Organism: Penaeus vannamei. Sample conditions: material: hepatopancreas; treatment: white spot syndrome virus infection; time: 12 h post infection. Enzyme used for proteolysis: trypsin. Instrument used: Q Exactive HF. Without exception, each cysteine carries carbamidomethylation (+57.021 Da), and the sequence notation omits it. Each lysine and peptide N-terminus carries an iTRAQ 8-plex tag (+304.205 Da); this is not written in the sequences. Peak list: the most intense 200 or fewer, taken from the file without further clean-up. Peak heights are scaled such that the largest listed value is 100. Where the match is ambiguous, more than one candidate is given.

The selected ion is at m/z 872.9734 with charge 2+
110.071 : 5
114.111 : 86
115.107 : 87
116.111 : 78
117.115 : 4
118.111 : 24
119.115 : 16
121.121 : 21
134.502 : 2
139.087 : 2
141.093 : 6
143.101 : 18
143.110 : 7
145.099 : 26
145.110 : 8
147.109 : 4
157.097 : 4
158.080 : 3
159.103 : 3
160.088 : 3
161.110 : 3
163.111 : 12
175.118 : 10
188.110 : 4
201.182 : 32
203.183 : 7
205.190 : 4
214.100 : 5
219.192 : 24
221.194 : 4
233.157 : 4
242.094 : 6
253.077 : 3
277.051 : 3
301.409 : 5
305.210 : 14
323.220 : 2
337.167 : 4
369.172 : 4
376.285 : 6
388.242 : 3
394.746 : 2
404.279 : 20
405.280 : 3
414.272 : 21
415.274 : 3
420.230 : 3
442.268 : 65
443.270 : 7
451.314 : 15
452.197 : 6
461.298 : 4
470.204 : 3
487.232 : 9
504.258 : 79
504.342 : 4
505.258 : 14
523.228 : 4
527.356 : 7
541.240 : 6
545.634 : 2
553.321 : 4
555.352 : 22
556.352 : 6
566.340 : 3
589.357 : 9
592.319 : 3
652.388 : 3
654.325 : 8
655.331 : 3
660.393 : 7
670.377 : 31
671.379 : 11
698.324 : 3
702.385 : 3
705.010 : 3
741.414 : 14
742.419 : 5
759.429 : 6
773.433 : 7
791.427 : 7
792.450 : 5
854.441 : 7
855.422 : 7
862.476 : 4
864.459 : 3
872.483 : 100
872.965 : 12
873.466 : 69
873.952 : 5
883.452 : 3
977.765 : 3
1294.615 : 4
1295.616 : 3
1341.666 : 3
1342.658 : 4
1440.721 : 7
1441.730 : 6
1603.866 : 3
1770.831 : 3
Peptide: VGQAMASTEDK 90%
Monoisotopic mass: 1743.9287 Da; Matched intensity: 35%; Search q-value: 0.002; Protein match: Dolichyl-diphosphooligosaccharide--protein glycosyltransferase subunit STT3A (C7M84_023176, A0A3R7QMB5); Residues: 561-571; Measured neutral mass: 1743.932 Da
Explained peaks:
115.107 reporter ion
114.111 reporter ion
116.111 reporter ion
118.111 reporter ion
121.121 reporter ion
404.279 b1
119.115 reporter ion
451.314 y1
305.210 whole tag
872.965 parent++
589.357 b3
660.393 b4
791.427 b5
376.285 a1
117.115 reporter ion
862.476 b6
461.298 b2
1294.615 b10
1295.616 b10 13C
883.452 y5
405.280 b1 13C
566.340 y2
864.459 parent-NH3++